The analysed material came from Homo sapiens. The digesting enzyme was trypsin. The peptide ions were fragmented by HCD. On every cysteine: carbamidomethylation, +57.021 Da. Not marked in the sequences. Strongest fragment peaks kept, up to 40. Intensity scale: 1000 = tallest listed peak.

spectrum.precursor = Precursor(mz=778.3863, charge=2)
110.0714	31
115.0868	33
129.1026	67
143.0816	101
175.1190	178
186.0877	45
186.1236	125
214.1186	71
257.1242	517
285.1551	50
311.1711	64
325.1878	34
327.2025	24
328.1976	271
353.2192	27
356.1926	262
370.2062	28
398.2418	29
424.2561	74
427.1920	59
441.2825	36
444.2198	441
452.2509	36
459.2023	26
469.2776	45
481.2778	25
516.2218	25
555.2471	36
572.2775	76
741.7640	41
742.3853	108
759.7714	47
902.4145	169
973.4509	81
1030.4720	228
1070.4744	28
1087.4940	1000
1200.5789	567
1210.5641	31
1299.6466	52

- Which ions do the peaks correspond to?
  115.0868 (a2), 143.0816 (b2), 175.1190 (y1), 186.0877 (int(AN)), 186.1236 (int(NV-CO)), 214.1186 (int(NV)), 257.1242 (b3), 285.1551 (int(ANV)), 327.2025 (int(NVL)), 328.1976 (a4), 356.1926 (b4), 398.2418 (int(ANVL)), 427.1920 (y4-NH3), 441.2825 (a5), 444.2198 (y4), 452.2509 (b5-NH3), 459.2023 (int(CGLQ)), 469.2776 (b5), 555.2471 (y5-NH3), 572.2775 (y5), 742.3853 (y7), 902.4145 (y8), 973.4509 (y9), 1030.4720 (y10), 1070.4744 (y11-NH3), 1087.4940 (y11), 1200.5789 (y12), 1299.6466 (y13)

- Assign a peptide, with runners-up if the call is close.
  AANVLGGACGLQPGDR
Reliability: 99%

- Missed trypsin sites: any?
  Zero missed sites.

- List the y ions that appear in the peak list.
  y1, y4, y5, y7, y8, y9, y10, y11, y12 and y13.

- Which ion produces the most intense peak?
  The peak at m/z 1087.4940 is the ion y11, which here means the last 11 residues (GGACGLQPGDR), charge 1+.